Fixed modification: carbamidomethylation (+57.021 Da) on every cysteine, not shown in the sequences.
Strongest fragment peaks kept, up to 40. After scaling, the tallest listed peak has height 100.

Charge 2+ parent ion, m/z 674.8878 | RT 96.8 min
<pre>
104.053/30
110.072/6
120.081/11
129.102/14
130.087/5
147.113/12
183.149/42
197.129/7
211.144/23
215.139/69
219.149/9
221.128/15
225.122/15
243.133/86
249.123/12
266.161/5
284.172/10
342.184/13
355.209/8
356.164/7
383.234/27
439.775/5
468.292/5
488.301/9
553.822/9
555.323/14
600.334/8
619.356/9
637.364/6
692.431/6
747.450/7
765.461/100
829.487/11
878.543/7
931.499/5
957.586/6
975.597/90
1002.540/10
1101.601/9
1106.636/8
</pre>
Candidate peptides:
  ELMPLPISLAHK, probability 99%
Modified residues: none
Elemental formula: C62H105N15O16S
Matched intensity: 86%
Bonds covered: 9 of 11
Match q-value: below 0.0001
Protein's organism: Bacillus atrophaeus
Measured neutral mass: 1347.761 Da
Residues whose order the peaks leave open: E1-L2, P6-I7
Peak assignments: 104.053 immonium M; 110.072 immonium H; 129.102 y1-H2O; 130.087 y1-NH3; 147.113 y1; 183.149 internal PL-CO; 211.144 internal PL; 215.139 a2; 225.122 b2-H2O; 243.133 b2; 266.161 y2-H2O; 284.172 y2; 342.184 internal LMP; 355.209 y3; 356.164 b3-H2O; 383.234 y7²⁺; 439.775 y8²⁺; 468.292 y4; 488.301 y9²⁺; 553.822 y10²⁺; 555.323 y5; 619.356 internal PISLAH; 747.450 y7-H2O; 765.461 y7; 878.543 y8; 957.586 y9-H2O; 975.597 y9; 1106.636 y10

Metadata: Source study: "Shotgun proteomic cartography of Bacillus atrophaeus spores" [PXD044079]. Sample: Bacillus atrophaeus ATCC 9372. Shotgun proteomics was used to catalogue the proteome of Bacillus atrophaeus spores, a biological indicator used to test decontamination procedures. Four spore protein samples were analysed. Recorded for this sample: strain: ATCC 9372; material: spores; extract: SDS-PAGE single band, trypsin digest. Digestion protease: trypsin. Spectra from Q Exactive HF.